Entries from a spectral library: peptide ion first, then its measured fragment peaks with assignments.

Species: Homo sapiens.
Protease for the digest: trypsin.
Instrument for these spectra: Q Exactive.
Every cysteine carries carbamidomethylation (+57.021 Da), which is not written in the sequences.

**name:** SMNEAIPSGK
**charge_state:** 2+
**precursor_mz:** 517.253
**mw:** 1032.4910
#MZ;Int.;annotation
143.013;2;
143.081;32;
143.117;9;
147.112;5;y1
167.055;4;
174.832;2;
175.119;5;
183.055;2;
187.107;3;y2-17
191.085;26;a2
204.134;12;y2
208.353;2;
219.080;6;b2
225.043;2;
225.123;3;
226.082;8;internal NE-18
239.094;5;
242.149;3;y5-18^2
244.092;13;internal NE
291.166;10;y3
299.060;22;
315.129;12;internal NEA
370.211;6;y4-18
373.210;4;
388.218;100;y4
415.033;3;
501.300;8;y5
572.343;10;y6
790.438;9;
791.445;27;
815.420;10;y8
Est. probability: 99%